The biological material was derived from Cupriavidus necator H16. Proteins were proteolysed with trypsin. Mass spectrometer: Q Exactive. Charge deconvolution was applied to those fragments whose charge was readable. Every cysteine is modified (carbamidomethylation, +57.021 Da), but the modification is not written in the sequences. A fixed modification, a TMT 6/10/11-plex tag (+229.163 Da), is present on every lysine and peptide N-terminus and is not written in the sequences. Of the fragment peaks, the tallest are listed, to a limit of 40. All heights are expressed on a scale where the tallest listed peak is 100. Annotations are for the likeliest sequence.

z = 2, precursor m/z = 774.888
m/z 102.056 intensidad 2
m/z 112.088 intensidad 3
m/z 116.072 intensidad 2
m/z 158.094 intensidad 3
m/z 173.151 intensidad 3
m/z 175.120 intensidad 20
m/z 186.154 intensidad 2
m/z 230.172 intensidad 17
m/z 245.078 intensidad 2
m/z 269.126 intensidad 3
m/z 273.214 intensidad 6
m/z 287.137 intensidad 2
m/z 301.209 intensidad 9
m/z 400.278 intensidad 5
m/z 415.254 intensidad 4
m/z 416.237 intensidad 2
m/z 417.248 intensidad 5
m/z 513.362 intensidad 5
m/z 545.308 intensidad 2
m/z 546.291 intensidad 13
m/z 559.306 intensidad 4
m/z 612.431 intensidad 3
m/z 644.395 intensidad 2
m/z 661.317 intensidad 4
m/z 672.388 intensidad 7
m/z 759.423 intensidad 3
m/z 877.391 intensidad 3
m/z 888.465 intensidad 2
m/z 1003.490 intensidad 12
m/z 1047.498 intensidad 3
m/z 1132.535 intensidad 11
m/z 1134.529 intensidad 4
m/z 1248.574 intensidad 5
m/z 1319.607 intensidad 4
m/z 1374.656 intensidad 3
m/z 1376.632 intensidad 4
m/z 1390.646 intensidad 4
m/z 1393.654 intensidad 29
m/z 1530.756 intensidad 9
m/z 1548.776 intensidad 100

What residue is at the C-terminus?
Arginine [R].

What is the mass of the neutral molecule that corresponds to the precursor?
Evaluating 2 × (m/z − 1.00728) gives 1547.761 Da.

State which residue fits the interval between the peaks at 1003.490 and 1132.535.
The two peaks differ by 129.045; this matches glutamate (E), residue mass 129.043.

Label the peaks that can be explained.
y(1) = 175.12, y(3) = 417.25, y(4) = 546.29, y(5) = 661.32, y(7) = 877.39, y(9) = 1047.50, y(10) = 1134.53, y(11) = 1248.57, b(1) = 301.21, b(2) = 415.25, b(4) = 559.31, b(5) = 672.39, b(6) = 759.42, b(7) = 888.47, b(8) = 1003.49, b(9) = 1132.54, b(11) = 1374.66, y(1)-NH3 = 158.09, y(2)-NH3 = 287.14, a(1) = 273.21, a(5) = 644.40, parent = 1548.78, E immonium = 102.06, R-NH3 immonium = 112.09, intact tag = 230.17

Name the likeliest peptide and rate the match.
ANSGLSEDEIQ(deam)R
Confidence in the match: 0.99

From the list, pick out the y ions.
y1, y3, y4, y5, y7, y9, y10 and y11.

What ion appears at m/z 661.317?
m/z 661.317 is labelled y(5), which refers to the last 5 residues (DEIQR), charge 1+.